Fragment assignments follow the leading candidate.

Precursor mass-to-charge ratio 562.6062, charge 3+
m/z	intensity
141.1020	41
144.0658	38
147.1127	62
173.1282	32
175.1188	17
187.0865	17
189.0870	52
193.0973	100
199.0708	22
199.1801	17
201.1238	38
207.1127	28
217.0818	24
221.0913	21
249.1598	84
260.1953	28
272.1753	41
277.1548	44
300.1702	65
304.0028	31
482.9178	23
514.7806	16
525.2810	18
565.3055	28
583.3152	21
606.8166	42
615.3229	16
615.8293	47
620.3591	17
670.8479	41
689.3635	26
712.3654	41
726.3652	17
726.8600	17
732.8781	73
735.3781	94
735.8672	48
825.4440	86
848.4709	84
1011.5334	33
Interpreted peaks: 147.1127 y1 +K; 260.1953 y2 +I; 525.2810 y8++; 606.8166 y9++ +Y; 670.8479 y10++ +Q; 735.3781 y11++ +E; 217.0818 b2 +DT; 726.3652 y11-H2O++; 726.8600 y11-NH3++; 199.0708 b2-H2O; 189.0870 a2
Likeliest peptide: DTEQYEREDFLIK - 99%
Cleavages seen: 6 of 12
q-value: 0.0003
From protein: Periodic tryptophan protein 1 homolog (PWP1, Q2HJ56)
Location: 133-145
Species: Bos taurus
Observed mass: 1684.797 Da
Residues whose order the peaks leave open: D1-T2, E6-L11

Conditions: Species sampled: Bos taurus. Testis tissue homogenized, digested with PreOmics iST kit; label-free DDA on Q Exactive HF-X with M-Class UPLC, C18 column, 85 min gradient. Experimental condition: material: testes parenchyma. The proteins underwent trypsin digestion. Spectra were acquired by HCD fragmentation.